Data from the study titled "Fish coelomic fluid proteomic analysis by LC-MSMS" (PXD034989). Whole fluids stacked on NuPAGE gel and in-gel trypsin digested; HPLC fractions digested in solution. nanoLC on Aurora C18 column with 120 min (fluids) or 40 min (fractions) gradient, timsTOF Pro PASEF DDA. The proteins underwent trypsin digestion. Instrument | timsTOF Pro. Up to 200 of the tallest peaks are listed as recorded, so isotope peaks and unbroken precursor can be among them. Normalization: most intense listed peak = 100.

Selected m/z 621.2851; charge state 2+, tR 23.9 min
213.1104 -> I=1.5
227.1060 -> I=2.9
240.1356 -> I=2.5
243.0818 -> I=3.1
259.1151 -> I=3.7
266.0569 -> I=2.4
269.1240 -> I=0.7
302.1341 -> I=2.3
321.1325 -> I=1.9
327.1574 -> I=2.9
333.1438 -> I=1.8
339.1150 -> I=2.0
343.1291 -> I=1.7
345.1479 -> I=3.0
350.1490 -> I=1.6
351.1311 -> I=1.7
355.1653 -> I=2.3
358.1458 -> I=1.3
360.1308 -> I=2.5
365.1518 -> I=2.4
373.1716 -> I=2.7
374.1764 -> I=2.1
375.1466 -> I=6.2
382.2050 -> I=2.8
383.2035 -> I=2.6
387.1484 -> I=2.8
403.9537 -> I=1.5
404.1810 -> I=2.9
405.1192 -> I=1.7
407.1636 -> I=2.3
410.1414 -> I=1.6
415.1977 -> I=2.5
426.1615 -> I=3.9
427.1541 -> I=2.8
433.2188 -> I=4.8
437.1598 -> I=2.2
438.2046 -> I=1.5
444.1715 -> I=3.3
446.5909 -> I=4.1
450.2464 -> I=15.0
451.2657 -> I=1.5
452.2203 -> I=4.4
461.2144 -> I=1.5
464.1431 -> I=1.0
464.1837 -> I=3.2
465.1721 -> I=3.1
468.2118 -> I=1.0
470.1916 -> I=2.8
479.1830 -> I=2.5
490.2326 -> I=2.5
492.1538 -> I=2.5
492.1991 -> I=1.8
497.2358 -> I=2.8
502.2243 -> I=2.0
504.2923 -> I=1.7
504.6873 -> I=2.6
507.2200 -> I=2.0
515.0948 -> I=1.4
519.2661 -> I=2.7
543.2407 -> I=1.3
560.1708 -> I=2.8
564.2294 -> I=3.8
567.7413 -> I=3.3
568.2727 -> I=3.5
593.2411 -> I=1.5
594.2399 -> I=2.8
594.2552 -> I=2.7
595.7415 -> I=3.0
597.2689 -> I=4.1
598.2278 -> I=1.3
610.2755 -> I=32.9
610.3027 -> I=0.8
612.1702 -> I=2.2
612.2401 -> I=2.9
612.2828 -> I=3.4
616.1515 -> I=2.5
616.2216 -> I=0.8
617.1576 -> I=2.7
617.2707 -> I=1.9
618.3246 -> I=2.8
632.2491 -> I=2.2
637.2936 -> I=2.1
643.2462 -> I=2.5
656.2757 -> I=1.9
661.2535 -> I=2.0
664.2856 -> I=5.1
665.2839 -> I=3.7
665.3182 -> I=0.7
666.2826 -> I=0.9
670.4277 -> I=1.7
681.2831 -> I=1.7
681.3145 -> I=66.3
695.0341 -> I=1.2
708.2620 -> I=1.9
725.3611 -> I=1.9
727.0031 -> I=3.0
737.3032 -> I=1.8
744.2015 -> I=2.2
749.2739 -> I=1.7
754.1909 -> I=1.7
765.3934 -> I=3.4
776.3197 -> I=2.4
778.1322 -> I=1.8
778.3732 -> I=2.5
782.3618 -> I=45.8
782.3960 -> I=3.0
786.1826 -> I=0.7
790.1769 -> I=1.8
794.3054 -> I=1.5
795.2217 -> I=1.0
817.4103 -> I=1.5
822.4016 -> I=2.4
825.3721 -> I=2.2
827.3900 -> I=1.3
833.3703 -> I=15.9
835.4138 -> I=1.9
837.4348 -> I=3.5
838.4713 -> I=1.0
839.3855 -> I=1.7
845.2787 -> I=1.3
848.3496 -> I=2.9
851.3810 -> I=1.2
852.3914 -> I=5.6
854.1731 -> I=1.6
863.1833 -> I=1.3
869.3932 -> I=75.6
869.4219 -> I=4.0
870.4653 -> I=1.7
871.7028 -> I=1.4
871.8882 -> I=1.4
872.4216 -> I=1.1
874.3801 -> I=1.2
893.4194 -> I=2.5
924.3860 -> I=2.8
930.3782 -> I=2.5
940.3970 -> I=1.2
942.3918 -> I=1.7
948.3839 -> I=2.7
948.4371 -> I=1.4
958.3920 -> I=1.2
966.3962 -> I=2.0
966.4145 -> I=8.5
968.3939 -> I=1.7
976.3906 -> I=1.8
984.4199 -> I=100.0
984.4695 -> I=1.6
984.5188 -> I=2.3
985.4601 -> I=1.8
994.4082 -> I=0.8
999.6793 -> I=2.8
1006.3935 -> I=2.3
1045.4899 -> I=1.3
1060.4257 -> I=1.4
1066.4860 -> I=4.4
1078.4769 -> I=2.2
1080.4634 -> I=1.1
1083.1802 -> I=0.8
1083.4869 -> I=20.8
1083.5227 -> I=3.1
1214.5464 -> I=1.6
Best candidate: GTVDSTAC[+57.0215]QFR
Confidence: very strong
Not ruled out: nothing close
Mods: carbamidomethylation on C8; Precursor mass error: +4.0 ppm; Backbone bonds with an ion: 7 of 10; Order taken from the database: G1-T2, Q9-R11
Matched peaks: [(240.1356, "b3-H2O"), (302.1341, "internal VDS"), (355.1653, "b4-H2O"), (360.1308, "internal AC[+57.0215]Q"), (373.1716, "b4"), (433.2188, "y3-NH3"), (450.2464, "y3"), (543.2407, "b6-H2O"), (610.2755, "y4"), (612.2828, "precursor-H2O^2"), (664.2856, "y5-NH3"), (665.2839, "y5-NH3 iso1"), (666.2826, "y5-NH3 iso2"), (681.3145, "y5"), (782.3618, "y6"), (851.3810, "y7-H2O"), (869.3932, "y7"), (966.4145, "y8-H2O"), (984.4199, "y8"), (1083.4869, "y9")]